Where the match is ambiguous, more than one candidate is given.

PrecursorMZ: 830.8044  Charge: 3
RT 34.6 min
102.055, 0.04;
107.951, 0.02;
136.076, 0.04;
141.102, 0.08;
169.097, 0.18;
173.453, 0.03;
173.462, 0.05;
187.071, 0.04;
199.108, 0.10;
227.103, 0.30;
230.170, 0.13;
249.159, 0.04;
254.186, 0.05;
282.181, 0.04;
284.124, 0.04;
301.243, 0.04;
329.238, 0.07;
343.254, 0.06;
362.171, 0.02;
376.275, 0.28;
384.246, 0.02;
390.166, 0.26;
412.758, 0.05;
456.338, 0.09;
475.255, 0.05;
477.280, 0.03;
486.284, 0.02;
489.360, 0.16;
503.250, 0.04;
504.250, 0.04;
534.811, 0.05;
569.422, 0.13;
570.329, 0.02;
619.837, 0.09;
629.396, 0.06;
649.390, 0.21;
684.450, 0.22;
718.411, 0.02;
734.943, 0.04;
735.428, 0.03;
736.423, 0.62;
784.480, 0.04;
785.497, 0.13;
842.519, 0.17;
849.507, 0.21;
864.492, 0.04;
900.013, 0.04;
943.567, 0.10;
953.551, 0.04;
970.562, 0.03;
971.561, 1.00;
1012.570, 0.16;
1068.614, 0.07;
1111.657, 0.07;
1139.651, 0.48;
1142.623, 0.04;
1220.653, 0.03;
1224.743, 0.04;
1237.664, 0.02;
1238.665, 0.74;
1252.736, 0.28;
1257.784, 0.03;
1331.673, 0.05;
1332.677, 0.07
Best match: (+229.16)-ILIDTGEPAIPEYISC(+57.02)LK(+229.16)
How sure: 99%
Mods: a TMT 6/10/11-plex tag on the N-terminus, carbamidomethylation on C16 and a TMT 6/10/11-plex tag on K18
Formula: C108[13C]8H190N22[15N]2O33S
Monoisotopic mass: 2489.3857 Da
Precursor error: +2.3 ppm
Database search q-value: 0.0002
Protein match: Endoribonuclease LACTB2 (LACTB2, Q53H82)
Protein positions: 43-60
Precursor neutral mass: 2489.391 Da
Residues the ladder does not order: P11-E12
Peaks accounted for:
102.06	Imm-E
136.08	Imm-Y
141.10	int. PA-CO
169.10	int. PA
187.07	int. GE
199.11	int. EP-CO
227.10	int. EP
230.17	intact tag
282.18	int. PAI
284.12	int. GEP
343.25	b1
376.28	y1
390.17	int. PEY
456.34	b2
489.36	y2
503.25	int. IPEY
569.42	b3
619.84	y8^2+
649.39	y3
684.45	b4
718.41	y4-H2O
736.42	y4
785.50	b5
842.52	b6
849.51	y5
943.57	a7
953.55	b7-H2O
971.56	b7
1012.57	y6
1068.61	b8
1111.66	a9
1139.65	b9
1220.65	y8-H2O
1224.74	a10
1238.67	y8
1252.74	b10

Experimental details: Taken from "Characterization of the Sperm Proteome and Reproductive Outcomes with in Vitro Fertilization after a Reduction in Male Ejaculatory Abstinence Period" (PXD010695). The sample was prepared from Homo sapiens. Digestion enzyme: trypsin. Instrument: Orbitrap Fusion; fragmentation: HCD.